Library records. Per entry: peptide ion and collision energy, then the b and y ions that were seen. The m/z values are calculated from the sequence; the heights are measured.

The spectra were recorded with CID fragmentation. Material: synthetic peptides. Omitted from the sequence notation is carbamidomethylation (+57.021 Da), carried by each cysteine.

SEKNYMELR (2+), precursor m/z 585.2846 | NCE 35
175.119(27) [y1]  217.082(27) [b2]
230.114(1) [b4++]  288.203(196) [y2]
311.645(2) [b5++]  345.177(44) [b3]
356.178(5) [y5++]  377.165(4) [b6++]
413.200(5) [y6++]  417.246(114) [y3]
459.220(166) [b4]  477.247(993) [y7++]
498.229(6) [b8++]  541.769(48) [y8++]
548.286(298) [y4]  622.283(62) [b5]
711.349(492) [y5]  753.324(45) [b6]
825.392(1000) [y6]  882.366(101) [b7]
953.487(148) [y7]  995.450(56) [b8]
1082.530(1) [y8]

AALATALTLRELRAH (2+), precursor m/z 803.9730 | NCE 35
227.114(10) [y2]  256.166(49) [b3]
327.203(31) [b4]  383.215(56) [y3]
428.250(37) [b5]  447.767(5) [y7++]
496.299(579) [y4]  498.291(33) [y8++]
499.287(72) [b6]  554.833(28) [y9++]
556.327(21) [b11++]  590.352(70) [y10++]
612.372(55) [b7]  625.342(112) [y5]
640.875(35) [y11++]  676.394(85) [y12++]
690.920(511) [b13++]  713.419(332) [b8]
726.438(474) [b14++]  732.936(29) [y13++]
768.454(46) [y14++]  781.443(115) [y6]
826.503(15) [b9]  894.527(36) [y7]
982.604(138) [b10]  995.574(40) [y8]
1108.659(39) [y9]  1111.647(1000) [b11]
1179.696(35) [y10]  1224.731(88) [b12]
1280.743(7) [y11]  1351.781(5) [y12]
1380.832(20) [b13]  1451.869(18) [b14]

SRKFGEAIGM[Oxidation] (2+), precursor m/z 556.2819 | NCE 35
166.053(100) [y1]  223.075(485) [y2]
244.140(66) [b2]  288.666(6) [b5++]
336.159(170) [y3]  353.188(71) [b6++]
372.235(166) [b3]  388.706(127) [b7++]
407.196(110) [y4]  445.248(729) [b8++]
473.759(219) [b9++]  512.766(19) [y9++]
519.304(156) [b4]  536.238(17) [y5]
576.325(75) [b5]  593.260(62) [y6]
705.368(415) [b6]  740.328(53) [y7]
776.405(470) [b7]  868.423(73) [y8]
889.489(1000) [b8]  946.510(312) [b9]
1024.524(1) [y9]

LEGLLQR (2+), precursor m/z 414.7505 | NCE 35
175.119(58) [y1]  243.134(385) [b2]
265.176(1) [y4++]  293.687(2) [y5++]
300.155(74) [b3]  303.178(76) [y2]
358.208(13) [y6++]  526.324(28) [b5]
529.346(30) [y4]  586.367(1000) [y5]
654.382(18) [b6]  715.410(71) [y6]

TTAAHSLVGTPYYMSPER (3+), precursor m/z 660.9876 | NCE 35
201.111(4) [y3++]  203.103(7) [b2]
244.627(1) [y4++]  274.140(3) [b3]
304.162(3) [y2]  310.147(6) [y5++]
341.680(3) [b7++]  345.177(7) [b4]
391.679(31) [y6++]  401.214(167) [y3]
419.725(9) [b9++]  470.248(72) [b10++]
473.210(2) [y7++]  482.236(14) [b5]
488.246(435) [y4]  518.775(26) [b11++]
521.737(1000) [y8++]  569.268(12) [b6]
572.261(68) [y9++]  600.306(179) [b12++]
600.771(179) [y10++]  619.287(392) [y5]
650.306(65) [y11++]  681.838(226) [b13++]
682.352(226) [b7]  706.848(6) [y12++]
747.358(192) [b14++]  750.364(5) [y13++]
781.420(254) [b8]  782.350(541) [y6]
790.874(110) [b15++]  818.893(2) [y14++]
838.442(52) [b9]  839.401(22) [b16++]
854.412(7) [y15++]  889.930(44) [y16++]
903.922(15) [b17++]  939.489(502) [b10]
940.454(256) [y17++]  945.413(164) [y7]
1036.542(1) [b11]  1042.466(254) [y8]
1143.514(4) [y9]  1199.605(25) [b12]
1200.535(31) [y10]  1299.604(1) [y11]
1362.669(5) [b13]

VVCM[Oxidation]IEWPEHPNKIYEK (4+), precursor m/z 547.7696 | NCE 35
199.144(37) [b2]  220.113(2) [y3++]
227.471(15) [y5+++]  265.485(3) [y6+++]
276.155(11) [y2]  276.655(11) [y4++]
340.703(6) [y5++]  343.522(20) [y8+++]
359.175(22) [b3]  386.536(8) [y9+++]
418.887(219) [y10+++]  439.219(28) [y3]
446.250(21) [y7++]  480.914(285) [y11+++]
506.210(97) [b4]  514.780(45) [y8++]
523.928(51) [y12+++]  546.259(1) [b13+++]
552.303(7) [y4]  561.623(6) [y13+++]
579.301(38) [y9++]  610.635(64) [y14+++]
619.294(188) [b5]  627.828(1000) [y10++]
638.308(21) [b15+++]  649.289(44) [b10++]
663.978(248) [y15+++]  680.398(13) [y5]
681.322(19) [b16+++]  697.001(46) [y16+++]
697.815(106) [b11++]  720.867(832) [y11++]
748.337(274) [b6]  754.837(3) [b12++]
785.388(119) [y12++]  794.441(6) [y6]
818.884(4) [b13++]  841.930(19) [y13++]
875.426(3) [b14++]  891.493(10) [y7]
915.448(5) [y14++]  934.416(33) [b7]
995.464(1) [y15++]  1021.479(1) [b16++]
1028.552(4) [y8]  1254.648(1) [y10]